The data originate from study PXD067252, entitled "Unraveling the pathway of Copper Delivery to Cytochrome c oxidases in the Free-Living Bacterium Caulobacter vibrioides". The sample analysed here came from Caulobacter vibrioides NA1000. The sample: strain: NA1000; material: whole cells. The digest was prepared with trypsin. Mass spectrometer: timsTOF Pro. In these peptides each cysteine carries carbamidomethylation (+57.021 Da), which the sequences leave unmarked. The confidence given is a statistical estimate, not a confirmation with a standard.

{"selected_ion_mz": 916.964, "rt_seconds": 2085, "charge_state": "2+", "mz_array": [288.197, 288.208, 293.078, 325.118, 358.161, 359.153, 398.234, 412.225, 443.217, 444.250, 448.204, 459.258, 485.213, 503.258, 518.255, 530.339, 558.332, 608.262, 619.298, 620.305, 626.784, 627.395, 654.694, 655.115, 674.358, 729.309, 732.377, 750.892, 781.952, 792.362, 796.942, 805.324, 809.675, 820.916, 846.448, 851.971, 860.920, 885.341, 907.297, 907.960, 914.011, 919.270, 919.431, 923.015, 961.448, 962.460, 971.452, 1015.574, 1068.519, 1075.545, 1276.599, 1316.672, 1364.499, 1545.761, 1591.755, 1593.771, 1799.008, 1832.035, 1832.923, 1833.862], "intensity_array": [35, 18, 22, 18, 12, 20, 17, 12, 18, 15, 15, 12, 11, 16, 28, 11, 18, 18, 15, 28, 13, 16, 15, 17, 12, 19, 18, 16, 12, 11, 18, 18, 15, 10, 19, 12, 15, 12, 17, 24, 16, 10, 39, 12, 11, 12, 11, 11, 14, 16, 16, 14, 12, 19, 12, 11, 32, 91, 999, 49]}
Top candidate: IKSDIDSLDNITN(+0.98)DLR - likely, 80%
Peak identities:
| m/z | ion |
|---|---|
| 288.21 | y2 |
| 444.25 | b4 |
| 518.26 | y4 |
| 619.30 | y5 |
| 732.38 | y6 |
| 820.92 | b15-H2O++ |
| 846.45 | y7 |
| 907.96 | precursor-H2O++ |
| 961.45 | y8 |
| 962.46 | y8 M+1 |
| 1276.60 | y11 |
| 1591.76 | y14 |
| 1832.92 | precursor |